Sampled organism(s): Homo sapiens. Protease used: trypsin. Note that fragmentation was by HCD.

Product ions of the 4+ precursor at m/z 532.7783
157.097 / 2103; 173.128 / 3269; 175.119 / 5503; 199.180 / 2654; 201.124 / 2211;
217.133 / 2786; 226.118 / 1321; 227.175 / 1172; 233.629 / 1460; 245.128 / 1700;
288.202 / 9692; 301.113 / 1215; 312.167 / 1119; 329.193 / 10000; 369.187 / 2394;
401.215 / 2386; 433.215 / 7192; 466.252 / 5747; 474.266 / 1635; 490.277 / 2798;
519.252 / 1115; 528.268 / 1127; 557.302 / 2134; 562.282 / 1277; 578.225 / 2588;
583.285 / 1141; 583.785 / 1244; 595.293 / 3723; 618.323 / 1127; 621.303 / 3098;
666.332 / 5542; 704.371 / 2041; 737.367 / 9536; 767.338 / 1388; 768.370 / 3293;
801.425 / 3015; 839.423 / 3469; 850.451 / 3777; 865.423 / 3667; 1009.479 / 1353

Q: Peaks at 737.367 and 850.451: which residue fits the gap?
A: The match is leucine or isoleucine (L/I): gap 113.084, residue mass 113.084.

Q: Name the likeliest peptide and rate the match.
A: [Carbamyl]-INKLHSEGDQLLAAEHPGR
Assignment confidence: confident

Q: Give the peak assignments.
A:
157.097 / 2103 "b_1"; 173.128 / 3269 "none"; 175.119 / 5503 "y_1"; 199.180 / 2654 "internal LL-CO"; 201.124 / 2211 "none";
217.133 / 2786 "b_5+++"; 226.118 / 1321 "none"; 227.175 / 1172 "internal LL"; 233.629 / 1460 "y_4++"; 245.128 / 1700 "none";
288.202 / 9692 "none"; 301.113 / 1215 "internal GDQ"; 312.167 / 1119 "y_3-NH3"; 329.193 / 10000 "y_3"; 369.187 / 2394 "y_7++";
401.215 / 2386 "none"; 433.215 / 7192 "none"; 466.252 / 5747 "y_4"; 474.266 / 1635 "none"; 490.277 / 2798 "none";
519.252 / 1115 "b_9++"; 528.268 / 1127 "none"; 557.302 / 2134 "none"; 562.282 / 1277 "none"; 578.225 / 2588 "none";
583.285 / 1141 "b_10++"; 583.785 / 1244 "b_10++ iso1"; 595.293 / 3723 "y_5"; 618.323 / 1127 "none"; 621.303 / 3098 "none";
666.332 / 5542 "y_6"; 704.371 / 2041 "none"; 737.367 / 9536 "y_7"; 767.338 / 1388 "none"; 768.370 / 3293 "none";
801.425 / 3015 "none"; 839.423 / 3469 "none"; 850.451 / 3777 "y_8"; 865.423 / 3667 "none"; 1009.479 / 1353 "none"

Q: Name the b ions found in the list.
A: b1, b5, b9 and b10.

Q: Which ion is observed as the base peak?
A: m/z 329.193: y_3, the last 3 residues (PGR), charge 1+.

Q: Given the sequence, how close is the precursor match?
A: A theoretical m/z of 532.7778 puts the error at +0.9 ppm.

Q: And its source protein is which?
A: Periplakin (PPL, O60437), residues 270 to 288.